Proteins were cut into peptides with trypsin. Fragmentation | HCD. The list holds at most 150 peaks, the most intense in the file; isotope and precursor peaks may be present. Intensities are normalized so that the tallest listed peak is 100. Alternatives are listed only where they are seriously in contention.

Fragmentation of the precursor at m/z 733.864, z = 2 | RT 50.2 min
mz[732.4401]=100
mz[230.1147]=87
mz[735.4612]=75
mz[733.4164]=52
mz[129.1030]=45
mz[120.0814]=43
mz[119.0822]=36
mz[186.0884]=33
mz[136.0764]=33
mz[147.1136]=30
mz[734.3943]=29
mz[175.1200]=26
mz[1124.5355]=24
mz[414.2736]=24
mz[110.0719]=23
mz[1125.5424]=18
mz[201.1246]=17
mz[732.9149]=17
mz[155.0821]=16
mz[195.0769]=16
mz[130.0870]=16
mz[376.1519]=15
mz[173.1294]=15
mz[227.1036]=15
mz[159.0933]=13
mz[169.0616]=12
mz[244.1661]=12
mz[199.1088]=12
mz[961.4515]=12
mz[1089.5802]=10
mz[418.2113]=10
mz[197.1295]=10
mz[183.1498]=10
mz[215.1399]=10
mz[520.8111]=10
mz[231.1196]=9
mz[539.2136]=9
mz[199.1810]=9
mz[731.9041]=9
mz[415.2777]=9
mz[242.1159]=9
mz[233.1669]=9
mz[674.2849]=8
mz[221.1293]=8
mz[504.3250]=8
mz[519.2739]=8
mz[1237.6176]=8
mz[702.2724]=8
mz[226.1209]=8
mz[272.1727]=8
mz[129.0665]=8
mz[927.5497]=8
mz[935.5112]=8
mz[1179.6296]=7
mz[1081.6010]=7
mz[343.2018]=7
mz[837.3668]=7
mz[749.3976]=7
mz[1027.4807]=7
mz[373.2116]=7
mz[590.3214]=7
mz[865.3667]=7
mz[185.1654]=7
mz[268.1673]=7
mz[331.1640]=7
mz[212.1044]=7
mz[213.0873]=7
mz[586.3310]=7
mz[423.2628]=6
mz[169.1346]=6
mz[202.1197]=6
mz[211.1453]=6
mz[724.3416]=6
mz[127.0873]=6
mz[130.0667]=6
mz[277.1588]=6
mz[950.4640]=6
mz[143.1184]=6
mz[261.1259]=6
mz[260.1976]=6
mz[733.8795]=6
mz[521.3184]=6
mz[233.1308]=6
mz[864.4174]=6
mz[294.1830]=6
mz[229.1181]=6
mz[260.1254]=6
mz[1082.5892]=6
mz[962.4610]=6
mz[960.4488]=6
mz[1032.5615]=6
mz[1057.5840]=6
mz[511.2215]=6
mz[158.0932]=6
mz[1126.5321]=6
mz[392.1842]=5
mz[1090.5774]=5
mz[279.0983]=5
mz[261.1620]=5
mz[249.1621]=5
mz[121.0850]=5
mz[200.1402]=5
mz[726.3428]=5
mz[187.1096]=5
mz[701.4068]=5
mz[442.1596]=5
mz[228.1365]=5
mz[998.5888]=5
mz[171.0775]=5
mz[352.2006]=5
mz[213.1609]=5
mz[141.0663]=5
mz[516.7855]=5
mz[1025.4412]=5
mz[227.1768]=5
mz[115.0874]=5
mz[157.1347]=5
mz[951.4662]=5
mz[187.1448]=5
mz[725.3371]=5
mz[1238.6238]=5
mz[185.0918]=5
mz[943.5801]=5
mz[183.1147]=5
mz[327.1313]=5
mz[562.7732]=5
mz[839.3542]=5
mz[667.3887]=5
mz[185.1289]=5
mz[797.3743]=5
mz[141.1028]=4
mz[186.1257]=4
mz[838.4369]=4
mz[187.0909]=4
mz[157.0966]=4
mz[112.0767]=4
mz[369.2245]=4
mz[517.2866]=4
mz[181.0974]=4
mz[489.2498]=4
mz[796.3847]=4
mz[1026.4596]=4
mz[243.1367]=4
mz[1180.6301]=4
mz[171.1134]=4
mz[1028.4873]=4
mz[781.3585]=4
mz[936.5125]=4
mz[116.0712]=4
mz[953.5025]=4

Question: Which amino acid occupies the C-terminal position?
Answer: Lysine (K).

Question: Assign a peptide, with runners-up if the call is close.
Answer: TQLPYDYYYLK
Assignment confidence: 0.99

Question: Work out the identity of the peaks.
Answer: 129.1030 [y1-H2O], 130.0870 [y1-NH3], 136.0764 [imm. Y], 147.1136 [y1], 202.1197 [a2], 212.1044 [b2-H2O], 213.0873 [b2-NH3], 230.1147 [b2], 231.1196 [b2+i], 260.1976 [y2], 343.2018 [b3], 376.1519 [int(PYD)], 423.2628 [y3], 442.1596 [int(YDY)], 539.2136 [int(PYDY)], 562.7732 [y8^2], 586.3310 [y4], 749.3976 [y5], 864.4174 [y6], 1026.4596 [b8-H2O], 1027.4807 [y7], 1028.4873 [y7+i], 1124.5355 [y8], 1125.5424 [y8+i], 1237.6176 [y9], 1238.6238 [y9+i]

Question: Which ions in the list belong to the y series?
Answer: y1, y2, y3, y4, y5, y6, y7, y8 and y9.

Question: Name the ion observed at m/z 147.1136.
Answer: Peak m/z 147.1136 -> y1: the last residue (K), charge 1+.

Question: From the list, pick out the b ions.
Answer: b2 and b3.

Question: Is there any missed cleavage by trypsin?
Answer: No missed cleavages.